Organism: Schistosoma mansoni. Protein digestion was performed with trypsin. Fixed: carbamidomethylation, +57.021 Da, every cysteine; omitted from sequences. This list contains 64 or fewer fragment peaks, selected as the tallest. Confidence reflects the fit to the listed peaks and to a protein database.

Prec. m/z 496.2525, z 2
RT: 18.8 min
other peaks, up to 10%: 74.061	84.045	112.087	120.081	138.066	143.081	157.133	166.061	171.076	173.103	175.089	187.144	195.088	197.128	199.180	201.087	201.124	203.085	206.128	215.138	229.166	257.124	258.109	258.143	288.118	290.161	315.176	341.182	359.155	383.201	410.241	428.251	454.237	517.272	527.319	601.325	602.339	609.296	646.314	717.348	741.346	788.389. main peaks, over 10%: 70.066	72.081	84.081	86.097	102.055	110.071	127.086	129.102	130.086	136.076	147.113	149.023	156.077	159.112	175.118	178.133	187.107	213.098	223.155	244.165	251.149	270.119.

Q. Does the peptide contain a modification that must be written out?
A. The answer is no.

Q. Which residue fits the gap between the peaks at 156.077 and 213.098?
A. The observed gap, 57.021, agrees with the residue mass of glycine (G), 57.021.

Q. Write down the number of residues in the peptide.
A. It contains 10 residues.

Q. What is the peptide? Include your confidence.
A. HITGEALGGH (0.99)

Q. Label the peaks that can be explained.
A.
| m/z | ion |
|---|---|
| 110.071 | imm H |
| 223.155 | a2 |
| 86.097 | imm L/I |
| 156.077 | y1 |
| 270.119 | y3 |
| 251.149 | b2 |
| 213.098 | y2 |
| 102.055 | imm E |
| 84.045 | imm E-H2O |
| 74.061 | imm T |
| 383.201 | y4 |
| 138.066 | y1-H2O |
| 359.155 | TGEA internal |
| 201.087 | EA internal |
| 454.237 | y5 |
| 741.346 | y8 |
| 215.138 | IT internal |
| 195.088 | y2-H2O |
| 288.118 | TGE internal |
| 609.296 | b6 |
| 187.144 | IT-CO internal |
| 197.128 | IT-H2O internal |
| 258.109 | GEA internal |